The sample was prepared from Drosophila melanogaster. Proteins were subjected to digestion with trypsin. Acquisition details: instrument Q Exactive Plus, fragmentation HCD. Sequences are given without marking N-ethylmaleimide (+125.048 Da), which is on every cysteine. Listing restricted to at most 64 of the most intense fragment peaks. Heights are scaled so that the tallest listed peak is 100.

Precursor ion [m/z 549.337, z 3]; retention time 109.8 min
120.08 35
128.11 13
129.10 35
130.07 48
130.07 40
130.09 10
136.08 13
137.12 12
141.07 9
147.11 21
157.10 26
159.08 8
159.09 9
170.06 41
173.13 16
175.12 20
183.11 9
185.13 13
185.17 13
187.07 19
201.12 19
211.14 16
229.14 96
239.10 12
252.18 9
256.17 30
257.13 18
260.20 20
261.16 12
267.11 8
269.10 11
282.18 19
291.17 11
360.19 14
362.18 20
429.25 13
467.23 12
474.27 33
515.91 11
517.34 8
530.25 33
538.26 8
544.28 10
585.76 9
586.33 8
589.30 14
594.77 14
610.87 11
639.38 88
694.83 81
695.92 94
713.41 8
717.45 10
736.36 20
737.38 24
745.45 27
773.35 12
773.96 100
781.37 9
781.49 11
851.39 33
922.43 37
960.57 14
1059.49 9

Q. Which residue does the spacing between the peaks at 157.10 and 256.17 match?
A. With a residue mass of 99.07, valine (V) matches the gap of 99.07.

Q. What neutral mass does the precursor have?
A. 1644.989 Da = 3 × (m/z − 1.00728).

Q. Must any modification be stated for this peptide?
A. No, nothing to report.

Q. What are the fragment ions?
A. 147.11 y_1; 260.20 y_2; 517.34 y_4; 960.57 y_8; 610.87 y_10++; 639.38 y_11++; 695.92 y_12++; 745.45 y_13++; 773.96 y_14++; 157.10 b_2; 256.17 b_3; 130.09 y_1-NH3; 129.10 a_2; 120.08 immonium F

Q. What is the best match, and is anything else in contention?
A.
1. VGVLGFLSLKDKELK, probability 0.99

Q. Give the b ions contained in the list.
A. b2 and b3.

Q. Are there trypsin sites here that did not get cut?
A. 2, located after K10 and K12.